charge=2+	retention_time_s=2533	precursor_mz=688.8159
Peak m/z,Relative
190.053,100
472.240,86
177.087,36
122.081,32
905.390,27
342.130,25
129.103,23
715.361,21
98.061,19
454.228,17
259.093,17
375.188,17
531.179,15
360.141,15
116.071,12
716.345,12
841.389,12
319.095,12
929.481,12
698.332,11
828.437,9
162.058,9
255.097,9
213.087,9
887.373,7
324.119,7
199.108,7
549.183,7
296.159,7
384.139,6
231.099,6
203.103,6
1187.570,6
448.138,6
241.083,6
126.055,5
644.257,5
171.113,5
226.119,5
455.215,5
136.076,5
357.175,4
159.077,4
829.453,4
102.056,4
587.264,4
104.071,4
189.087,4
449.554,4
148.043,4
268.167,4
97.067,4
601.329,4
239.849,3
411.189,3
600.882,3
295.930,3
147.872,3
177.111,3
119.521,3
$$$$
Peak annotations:
ion	m/z
b1	190.053
y5	472.240
y2	177.087
b7	905.390
internal EET-18	342.130
y7	715.361
y5-18	454.228
internal EE	259.093
y4	375.188
b4-18	531.179
internal EET	360.141
b7-64	841.389
b2	319.095
y9	929.481
y7-17	698.332
y8	828.437
a1	162.058
b2-64	255.097
internal DP	213.087
b7-18	887.373
internal PT	199.108
b4	549.183
internal PPT	296.159
b3-64	384.139
internal ET	231.099
internal ET-28	203.103
y11	1187.570
b3	448.138
internal EE-18	241.083
b5-18	644.257
internal PT-28	171.113
y4-18	357.175
y2-18	159.077
immonium E	102.056
y6	587.264
internal TS	189.087
internal DPPT	411.189
Interpretation: [Acetyl]-M[Oxidation]EETIKDPPTSA, 99%
PTMs: acetylation on the N-terminus and oxidation on M1
Elemental formula: C57H93N13O24S
Calculated monoisotopic mass: 1375.6177 Da
Mass error: -0.3 ppm
Cleavages seen: 9 of 11
Species: Homo sapiens
Stretches of unproven order: P9-T10, S11-A12

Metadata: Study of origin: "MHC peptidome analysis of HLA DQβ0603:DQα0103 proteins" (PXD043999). The sample under study is from Homo sapiens. Sample conditions: material: EBV-transformed B cell line, HLA-DQ peptidome. The spectra come from peptides that were not subjected to protease digestion. Tandem mass spectra were obtained on Q Exactive by means of HCD fragmentation.